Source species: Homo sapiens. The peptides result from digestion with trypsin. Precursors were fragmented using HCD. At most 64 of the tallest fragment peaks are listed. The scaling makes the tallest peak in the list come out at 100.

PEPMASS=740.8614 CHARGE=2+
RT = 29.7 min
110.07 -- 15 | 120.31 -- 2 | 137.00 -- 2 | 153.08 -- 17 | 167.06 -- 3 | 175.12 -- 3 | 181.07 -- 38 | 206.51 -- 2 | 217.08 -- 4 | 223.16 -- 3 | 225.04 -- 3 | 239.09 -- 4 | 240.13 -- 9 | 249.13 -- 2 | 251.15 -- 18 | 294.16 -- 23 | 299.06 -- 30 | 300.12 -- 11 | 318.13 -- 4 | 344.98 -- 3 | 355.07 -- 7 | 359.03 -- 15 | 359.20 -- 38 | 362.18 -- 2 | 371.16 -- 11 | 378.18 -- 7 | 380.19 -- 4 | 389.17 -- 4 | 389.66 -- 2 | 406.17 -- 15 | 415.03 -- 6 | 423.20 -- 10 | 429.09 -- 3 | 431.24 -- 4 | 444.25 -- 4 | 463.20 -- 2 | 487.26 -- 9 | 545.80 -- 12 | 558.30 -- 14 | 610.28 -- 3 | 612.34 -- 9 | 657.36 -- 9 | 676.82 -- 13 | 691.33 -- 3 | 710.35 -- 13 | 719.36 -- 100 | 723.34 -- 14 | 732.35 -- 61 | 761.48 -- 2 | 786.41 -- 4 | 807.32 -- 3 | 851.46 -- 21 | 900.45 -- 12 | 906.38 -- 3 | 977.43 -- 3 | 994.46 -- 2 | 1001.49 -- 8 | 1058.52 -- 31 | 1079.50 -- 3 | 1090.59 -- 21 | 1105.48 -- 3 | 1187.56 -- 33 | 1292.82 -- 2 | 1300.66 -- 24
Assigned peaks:
175.12,y1 +R
359.20,y3 +PS
487.26,y4 +Q
558.30,y5 +A
657.36,y6 +V
786.41,y7 +E
900.45,y8 +N
1001.49,y9 +T
1058.52,y10 +G
1187.56,y11 +E
1300.66,y12 +L
181.07,b1 +[Carbamyl]-H
294.16,b2 +L
423.20,b3 +E
994.46,b9
807.32,b7-NH3
977.43,b9-NH3
1105.48,b10-NH3
153.08,a1
732.35,precursor-NH3^2
110.07,immonium H
Interpretation: [Carbamyl]-HLEGTNEVAQPSR
Probability: 99%
PTMs: carbamylation on the N-terminus
Error: +1.1 ppm
Intensity explained: 47%
Bonds covered: 11 of 12
Species: Homo sapiens
Residues whose order the peaks leave open: P11-S12